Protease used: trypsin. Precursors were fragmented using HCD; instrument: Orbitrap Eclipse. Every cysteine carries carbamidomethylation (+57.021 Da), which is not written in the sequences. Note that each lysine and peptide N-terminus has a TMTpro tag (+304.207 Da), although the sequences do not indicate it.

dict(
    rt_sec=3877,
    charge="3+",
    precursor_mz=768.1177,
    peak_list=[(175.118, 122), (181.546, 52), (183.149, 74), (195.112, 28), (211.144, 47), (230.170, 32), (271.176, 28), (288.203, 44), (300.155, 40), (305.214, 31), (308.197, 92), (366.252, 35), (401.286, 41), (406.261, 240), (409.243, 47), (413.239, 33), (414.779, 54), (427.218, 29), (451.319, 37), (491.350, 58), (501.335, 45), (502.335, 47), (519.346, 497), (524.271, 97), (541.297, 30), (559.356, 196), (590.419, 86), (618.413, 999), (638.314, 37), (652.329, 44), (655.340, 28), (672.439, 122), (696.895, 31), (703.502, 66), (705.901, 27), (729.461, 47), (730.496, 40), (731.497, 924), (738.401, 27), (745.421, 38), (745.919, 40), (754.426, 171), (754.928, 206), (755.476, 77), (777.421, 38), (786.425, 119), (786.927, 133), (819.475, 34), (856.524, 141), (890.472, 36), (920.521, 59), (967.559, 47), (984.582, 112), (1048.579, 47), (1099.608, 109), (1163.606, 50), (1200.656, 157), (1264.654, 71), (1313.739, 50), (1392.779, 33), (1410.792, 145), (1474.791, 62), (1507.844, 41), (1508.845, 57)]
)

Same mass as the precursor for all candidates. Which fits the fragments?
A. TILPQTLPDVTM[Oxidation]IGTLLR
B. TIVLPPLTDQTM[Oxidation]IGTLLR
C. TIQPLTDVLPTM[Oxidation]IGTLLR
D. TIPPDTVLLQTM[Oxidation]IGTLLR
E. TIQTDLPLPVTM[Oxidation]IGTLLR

TIVLPPLTDQTM[Oxidation]IGTLLR, choice B. Ion types: b and y; matched: 10 for A, 17 for B, 10 for C, 11 for D and 10 for E.

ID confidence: 99%
Explained peaks: b3 = 618.413; b4 = 731.497; b2 = 519.346; b1 = 406.261; y14-CH4SO++ isotope = 754.928; y5 = 559.356; y14-CH4SO++ = 754.426; y11-CH4SO = 1200.656; y13-CH4SO = 1410.792; y8-CH4SO = 856.524; y14++ isotope = 786.927; y6 = 672.439; y1 = 175.118; y14++ = 786.425; y9-CH4SO = 984.582; y10-CH4SO = 1099.608; internal-PPLTD = 524.271; internal-LPP = 308.197; a3 = 590.419; y7-CH4SO = 755.476; internal-LP-CO = 183.149; y11 = 1264.654; a4 = 703.502; y13 = 1474.791; y8 = 920.521; a2 = 491.350; y14-CH4SO isotope = 1508.845; y12-CH4SO = 1313.739; y10 = 1163.606; y9 = 1048.579; internal-PPLT = 409.243; y4 = 502.335; internal-LP = 211.144; b2-H2O = 501.335; y2 = 288.203; internal-PPLTDQ = 652.329; y14-CH4SO = 1507.844; y3 = 401.286; y14-H2O++ = 777.421; y7 = 819.475; tag ion = 305.214; internal-PLTD = 427.218; internal-PP = 195.112; y2-NH3 = 271.176